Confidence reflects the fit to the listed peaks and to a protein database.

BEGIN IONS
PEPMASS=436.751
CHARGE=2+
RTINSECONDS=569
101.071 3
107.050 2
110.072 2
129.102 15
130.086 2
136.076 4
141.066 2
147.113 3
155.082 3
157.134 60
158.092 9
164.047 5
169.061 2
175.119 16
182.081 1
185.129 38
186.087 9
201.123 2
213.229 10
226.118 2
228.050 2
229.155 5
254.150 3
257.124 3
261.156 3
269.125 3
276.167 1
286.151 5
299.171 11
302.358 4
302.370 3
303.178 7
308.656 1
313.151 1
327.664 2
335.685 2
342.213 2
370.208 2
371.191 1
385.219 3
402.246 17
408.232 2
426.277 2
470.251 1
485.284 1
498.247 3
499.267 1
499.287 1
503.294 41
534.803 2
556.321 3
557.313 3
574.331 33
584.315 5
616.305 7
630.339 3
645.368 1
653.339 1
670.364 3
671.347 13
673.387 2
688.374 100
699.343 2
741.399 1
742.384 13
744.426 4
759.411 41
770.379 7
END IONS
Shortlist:
  LANATVQR, 99%
PTMs: none
Calculated mass: 871.4876 Da
Matched intensity: 77%
Bonds covered: 7 of 7
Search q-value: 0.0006
Order not shown by the fragments: none
Fragment ions:
175.119 → y(1)
303.178 → y(2)
402.246 → y(3)
503.294 → y(4)
574.331 → y(5)
688.374 → y(6)
759.411 → y(7)
185.129 → b(2)
299.171 → b(3)
370.208 → b(4)
158.092 → y(1)-NH3
286.151 → y(2)-NH3
385.219 → y(3)-NH3
485.284 → y(4)-H2O
556.321 → y(5)-H2O
670.364 → y(6)-H2O
671.347 → y(6)-NH3
335.685 → y(6)-H2O 2+
741.399 → y(7)-H2O
742.384 → y(7)-NH3
157.134 → a(2)
342.213 → a(4)
186.087 → internal-AN
201.123 → internal-TV
257.124 → internal-ANA
101.071 → imm(Q)

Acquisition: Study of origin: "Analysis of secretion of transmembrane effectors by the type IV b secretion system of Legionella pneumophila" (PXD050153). The biological material was derived from Legionella pneumophila. The sample was digested using trypsin. Peptides were fragmented with HCD and the spectra were recorded on Q Exactive.